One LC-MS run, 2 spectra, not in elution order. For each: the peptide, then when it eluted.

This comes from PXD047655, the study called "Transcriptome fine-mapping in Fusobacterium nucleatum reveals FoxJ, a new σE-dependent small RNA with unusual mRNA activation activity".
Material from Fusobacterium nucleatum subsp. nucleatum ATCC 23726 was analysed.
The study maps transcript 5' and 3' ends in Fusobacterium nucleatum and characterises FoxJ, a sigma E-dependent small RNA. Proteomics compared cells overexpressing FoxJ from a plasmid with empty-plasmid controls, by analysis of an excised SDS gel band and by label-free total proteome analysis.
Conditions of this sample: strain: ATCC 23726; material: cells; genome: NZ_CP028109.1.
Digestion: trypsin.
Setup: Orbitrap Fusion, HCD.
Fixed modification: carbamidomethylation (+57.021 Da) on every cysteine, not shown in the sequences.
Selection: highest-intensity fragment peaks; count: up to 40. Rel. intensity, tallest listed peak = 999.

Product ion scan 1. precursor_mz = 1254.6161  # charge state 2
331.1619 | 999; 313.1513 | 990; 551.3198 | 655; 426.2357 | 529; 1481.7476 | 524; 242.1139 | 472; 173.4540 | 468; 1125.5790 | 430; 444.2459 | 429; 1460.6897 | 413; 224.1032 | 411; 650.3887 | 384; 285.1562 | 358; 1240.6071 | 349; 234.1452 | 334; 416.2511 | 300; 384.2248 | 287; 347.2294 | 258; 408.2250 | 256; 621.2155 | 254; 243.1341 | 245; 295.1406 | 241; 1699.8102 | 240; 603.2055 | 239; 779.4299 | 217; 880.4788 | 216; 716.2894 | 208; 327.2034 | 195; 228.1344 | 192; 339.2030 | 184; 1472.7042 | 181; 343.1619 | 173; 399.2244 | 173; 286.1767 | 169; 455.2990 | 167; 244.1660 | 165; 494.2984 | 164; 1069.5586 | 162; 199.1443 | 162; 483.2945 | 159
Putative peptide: GTTAIIGGDYVGYN[+0.9840]GSTTEVGFLSK, very strong
Matched peaks: 228.13 is int. IGG, 234.15 is y2, 242.11 is b3-H2O, 286.18 is int. TAI, 313.15 is b4-H2O, 331.16 is b4, 343.16 is int. IGGD, 347.23 is y3, 416.25 is a5, 426.24 is b5-H2O, 444.25 is b5, 494.30 is y4, 551.32 is y5, 650.39 is y6, 779.43 is y7, 880.48 is y8, 1125.58 is y11, 1240.61 is y12, 1460.69 is y14
RT: 100.7 min

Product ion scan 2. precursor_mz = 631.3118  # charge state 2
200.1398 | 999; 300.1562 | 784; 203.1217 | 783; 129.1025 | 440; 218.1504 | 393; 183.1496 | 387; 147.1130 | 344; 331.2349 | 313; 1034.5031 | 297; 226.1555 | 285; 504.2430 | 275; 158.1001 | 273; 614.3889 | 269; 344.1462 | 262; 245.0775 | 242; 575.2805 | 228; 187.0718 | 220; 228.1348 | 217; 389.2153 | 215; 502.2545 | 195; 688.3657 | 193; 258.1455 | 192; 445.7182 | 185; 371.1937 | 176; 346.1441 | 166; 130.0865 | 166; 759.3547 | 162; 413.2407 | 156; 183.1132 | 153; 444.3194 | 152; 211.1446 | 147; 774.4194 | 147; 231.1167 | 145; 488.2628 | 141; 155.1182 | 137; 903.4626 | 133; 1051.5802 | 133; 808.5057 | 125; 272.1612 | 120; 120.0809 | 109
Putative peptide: MVDEVLAN[+0.9840]NQK, strong
Matched peaks: 129.10 is y1-H2O, 130.09 is y1-NH3, 147.11 is y1, 203.12 is a2, 231.12 is b2, 258.15 is y2-NH3, 300.16 is int. LAN[+0.9840], 344.15 is int. VDE, 346.14 is b3, 389.22 is y3, 413.24 is int. EVLA, 504.24 is y4, 575.28 is y5, 688.37 is y6
RT: 52.7 min